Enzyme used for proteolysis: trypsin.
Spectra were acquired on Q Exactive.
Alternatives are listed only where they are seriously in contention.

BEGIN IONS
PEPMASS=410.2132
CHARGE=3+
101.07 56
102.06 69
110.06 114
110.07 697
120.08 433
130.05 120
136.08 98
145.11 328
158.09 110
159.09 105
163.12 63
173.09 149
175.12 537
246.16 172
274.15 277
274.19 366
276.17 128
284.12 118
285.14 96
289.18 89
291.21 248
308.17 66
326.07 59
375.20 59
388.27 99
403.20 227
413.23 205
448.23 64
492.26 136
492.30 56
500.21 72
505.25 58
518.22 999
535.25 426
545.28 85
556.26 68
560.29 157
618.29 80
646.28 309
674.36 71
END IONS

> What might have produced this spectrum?
1) [iTRAQ4plex]-YTM[Oxidation]IFHTR - confident

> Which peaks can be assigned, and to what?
[(110.07, "imm H"), (120.08, "imm F"), (136.08, "imm Y"), (145.11, "whole tag"), (158.09, "y1-NH3"), (175.12, "y1"), (276.17, "y2"), (308.17, "b1"), (413.23, "y3"), (492.26, "b3-CH4SO"), (556.26, "b3"), (560.29, "y4")]

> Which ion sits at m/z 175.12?
m/z 175.12, ion y1, the last residue (R), charge 1+.